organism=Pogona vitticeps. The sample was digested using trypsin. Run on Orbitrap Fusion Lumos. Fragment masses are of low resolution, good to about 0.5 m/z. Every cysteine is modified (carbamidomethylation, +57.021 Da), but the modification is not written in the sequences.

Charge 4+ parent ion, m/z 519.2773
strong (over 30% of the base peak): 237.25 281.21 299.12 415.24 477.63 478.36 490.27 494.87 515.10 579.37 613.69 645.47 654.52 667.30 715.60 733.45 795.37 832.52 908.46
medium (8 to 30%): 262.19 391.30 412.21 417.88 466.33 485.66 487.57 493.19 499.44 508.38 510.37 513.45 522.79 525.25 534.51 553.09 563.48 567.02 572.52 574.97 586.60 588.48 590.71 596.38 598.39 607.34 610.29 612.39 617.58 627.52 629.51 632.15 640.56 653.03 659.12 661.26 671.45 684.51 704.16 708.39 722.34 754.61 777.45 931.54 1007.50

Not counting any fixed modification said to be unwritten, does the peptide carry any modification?
No, none to report.

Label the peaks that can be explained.
262.19 is y2, 391.30 is y3, 478.36 is y4, 579.37 is y5, 708.39 is y6, 795.37 is y7, 908.46 is y8, 1007.50 is y9, 654.52 is y12 2+, 704.16 is y13 2+, 754.61 is y14 2+, 613.69 is y17 3+, 237.25 is b2, 534.51 is b10 2+, 640.56 is b12 2+, 777.45 is y7-H2O, 574.97 is b11-H2O 2+, 515.10 is prec-H2O 4+

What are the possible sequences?
#1 VHTTKTVDGKVISETSESR | 99%